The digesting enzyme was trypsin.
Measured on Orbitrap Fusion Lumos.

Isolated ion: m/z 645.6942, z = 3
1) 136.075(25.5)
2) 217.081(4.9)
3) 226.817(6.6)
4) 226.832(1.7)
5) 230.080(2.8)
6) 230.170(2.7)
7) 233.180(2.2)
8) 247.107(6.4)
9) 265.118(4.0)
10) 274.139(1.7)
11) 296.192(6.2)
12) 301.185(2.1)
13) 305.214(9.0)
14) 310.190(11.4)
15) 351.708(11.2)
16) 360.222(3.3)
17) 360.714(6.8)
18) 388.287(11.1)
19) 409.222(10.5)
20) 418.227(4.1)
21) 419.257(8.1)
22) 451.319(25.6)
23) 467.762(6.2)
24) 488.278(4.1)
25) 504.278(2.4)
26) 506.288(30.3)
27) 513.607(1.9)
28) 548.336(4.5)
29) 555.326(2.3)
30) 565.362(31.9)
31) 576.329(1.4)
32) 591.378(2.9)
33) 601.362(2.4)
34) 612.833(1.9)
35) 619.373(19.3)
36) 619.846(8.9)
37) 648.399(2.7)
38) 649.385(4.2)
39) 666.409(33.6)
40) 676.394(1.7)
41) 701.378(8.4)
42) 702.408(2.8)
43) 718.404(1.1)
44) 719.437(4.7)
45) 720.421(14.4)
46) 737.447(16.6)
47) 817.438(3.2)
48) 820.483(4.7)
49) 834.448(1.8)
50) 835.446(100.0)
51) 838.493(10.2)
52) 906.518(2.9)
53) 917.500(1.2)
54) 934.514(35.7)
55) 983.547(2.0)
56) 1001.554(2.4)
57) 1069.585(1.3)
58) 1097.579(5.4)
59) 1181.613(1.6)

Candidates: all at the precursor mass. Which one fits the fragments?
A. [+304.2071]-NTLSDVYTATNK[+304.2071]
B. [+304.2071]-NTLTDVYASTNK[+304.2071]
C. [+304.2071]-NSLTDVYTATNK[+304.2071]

C ([+304.2071]-NSLTDVYTATNK[+304.2071]).

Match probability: 0.99
Ion assignments: immonium Y 136.075; int(TD) 217.081; int(YT-H2O) 247.107; int(YT) 265.118; int(TAT) 274.139; tag ion 305.214; y4-H2O^2 360.222; y4-NH3^2 360.714; b1 419.257; y1 451.319; b2-H2O 488.278; b2 506.288; y2-NH3 548.336; y2 565.362; a3 591.378; b3-H2O 601.362; b3 619.373; y3-H2O 648.399; y3-NH3 649.385; y3 666.409; b4-H2O 702.408; y4-H2O 719.437; b4 720.421; y4 737.447; b5-H2O 817.438; y5-H2O 820.483; b5 835.446; y5 838.493; a6 906.518; b6 934.514; y6-H2O 983.547; y6 1001.554; a7 1069.585; b7 1097.579